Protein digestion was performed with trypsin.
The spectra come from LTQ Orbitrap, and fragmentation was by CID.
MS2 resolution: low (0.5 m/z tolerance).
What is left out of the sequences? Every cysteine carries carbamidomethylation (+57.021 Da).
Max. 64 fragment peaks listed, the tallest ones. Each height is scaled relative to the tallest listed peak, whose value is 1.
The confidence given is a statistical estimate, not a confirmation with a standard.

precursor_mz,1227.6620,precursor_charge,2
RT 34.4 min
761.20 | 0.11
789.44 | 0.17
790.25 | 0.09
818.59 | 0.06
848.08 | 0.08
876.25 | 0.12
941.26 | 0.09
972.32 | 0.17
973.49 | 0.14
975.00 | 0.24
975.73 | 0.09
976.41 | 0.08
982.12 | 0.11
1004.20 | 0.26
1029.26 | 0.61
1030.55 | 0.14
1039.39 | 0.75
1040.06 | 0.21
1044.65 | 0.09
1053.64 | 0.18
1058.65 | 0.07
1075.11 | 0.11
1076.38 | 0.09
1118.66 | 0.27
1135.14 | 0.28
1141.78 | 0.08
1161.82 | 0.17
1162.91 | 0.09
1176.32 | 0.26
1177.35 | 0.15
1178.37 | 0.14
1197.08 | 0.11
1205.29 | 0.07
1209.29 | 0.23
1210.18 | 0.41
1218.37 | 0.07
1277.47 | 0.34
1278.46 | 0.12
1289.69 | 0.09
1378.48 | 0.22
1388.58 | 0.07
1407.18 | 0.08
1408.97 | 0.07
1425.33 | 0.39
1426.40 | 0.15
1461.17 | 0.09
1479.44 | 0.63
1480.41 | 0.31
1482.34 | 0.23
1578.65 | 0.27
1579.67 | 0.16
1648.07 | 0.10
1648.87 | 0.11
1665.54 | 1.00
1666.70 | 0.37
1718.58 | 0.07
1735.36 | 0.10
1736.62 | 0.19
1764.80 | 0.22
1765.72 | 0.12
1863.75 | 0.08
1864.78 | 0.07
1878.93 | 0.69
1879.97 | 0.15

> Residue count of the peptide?
Number of residues: 24.

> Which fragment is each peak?
972.32	y10
1029.26	y11
1176.32	y12
1277.47	y13
1378.48	y14
1479.44	y15
1578.65	y16
1665.54	y17
1764.80	y18
1878.93	y19
1053.64	y21²⁺
1135.14	y22²⁺
876.25	b8
1076.38	b10
1425.33	b13
1482.34	b14
818.59	b16²⁺
1863.75	b18
1039.39	b20²⁺
1718.58	b17-NH3
761.20	a7
848.08	a8
1218.37	p-H2O²⁺
1426.40	b13+i
1480.41	y15+i
1666.70	y17+i
1765.72	y18+i
1864.78	b18+i
1879.97	y19+i

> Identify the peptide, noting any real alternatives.
* GQYVKNVSVTTTFGPGVKVDASSL - 0.99

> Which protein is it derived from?
Large ribosomal subunit protein uL1 (rplA, A0A2T5IJB3), residues 206 to 229.

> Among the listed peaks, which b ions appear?
b8, b10, b13, b14, b16, b18 and b20.